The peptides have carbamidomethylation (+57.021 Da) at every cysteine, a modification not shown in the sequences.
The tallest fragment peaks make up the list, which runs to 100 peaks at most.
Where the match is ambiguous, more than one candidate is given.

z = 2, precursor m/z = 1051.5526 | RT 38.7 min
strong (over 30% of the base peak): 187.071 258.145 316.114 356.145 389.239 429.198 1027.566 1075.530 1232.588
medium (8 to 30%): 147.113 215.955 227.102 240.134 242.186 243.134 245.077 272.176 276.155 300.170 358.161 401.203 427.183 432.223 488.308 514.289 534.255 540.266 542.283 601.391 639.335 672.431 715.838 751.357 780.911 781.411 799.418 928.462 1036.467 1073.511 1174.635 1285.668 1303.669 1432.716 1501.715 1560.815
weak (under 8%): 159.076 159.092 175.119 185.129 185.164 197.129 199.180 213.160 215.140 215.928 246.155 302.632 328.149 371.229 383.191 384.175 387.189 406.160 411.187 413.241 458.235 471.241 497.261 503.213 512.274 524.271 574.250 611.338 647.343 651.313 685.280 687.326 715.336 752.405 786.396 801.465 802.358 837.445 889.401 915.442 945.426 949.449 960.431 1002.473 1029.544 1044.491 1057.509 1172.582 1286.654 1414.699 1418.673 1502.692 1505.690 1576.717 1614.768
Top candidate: ADELLKEEFPEEALVIEK - high
Calculated monoisotopic mass: 2101.0831 Da
Share of listed intensity explained: 77%
Bonds covered: 16 of 17
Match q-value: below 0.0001
From protein: Spectrin alpha actinin (EmuJ_000151600, A0A087VZH0)
What each peak is:
y1: 147.11
y2: 276.16
y3: 389.24
y4: 488.31
y5: 601.39
y6: 672.43
y7: 801.47
y9: 1027.57
y9++: 514.29
y10: 1174.64
y11: 1303.67
y12: 1432.72
y13: 1560.82
y13++: 780.91
y14++: 837.45
b2: 187.07
b3: 316.11
b4: 429.20
b5: 542.28
b7: 799.42
b8: 928.46
b9: 1075.53
b10: 1172.58
b11++: 651.31
b12++: 715.84
b13: 1501.72
b13++: 751.36
y2-H2O: 258.15
y3-H2O: 371.23
y11-H2O: 1285.67
y11-NH3: 1286.65
y12-H2O: 1414.70
b4-H2O: 411.19
b5-H2O: 524.27
b7-H2O: 781.41
a2: 159.08
a4: 401.20
internal-AL: 185.13
internal-LV-CO: 185.16
internal-LV: 213.16
internal-EL-CO: 215.14
internal-PE: 227.10
internal-LK: 242.19
internal-EL: 243.13
internal-DE: 245.08
internal-PEE: 356.15
internal-DEL: 358.16
internal-KEE: 387.19
internal-EEF: 406.16
internal-EALV: 413.24
internal-PEEA: 427.18
internal-DELL: 471.24
internal-EEFP: 503.21
internal-KEEF: 534.26
internal-PEEAL: 540.27
internal-PEEALV: 639.34

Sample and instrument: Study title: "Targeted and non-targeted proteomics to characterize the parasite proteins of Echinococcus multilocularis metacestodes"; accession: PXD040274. The biological source of the sample is Echinococcus multilocularis. Experimental condition: material: metacestode vesicle tissue; method: nanoLC C18, Q Exactive, data-dependent label-free. Peptides were generated by digestion with trypsin. The experiment used HCD for fragmentation.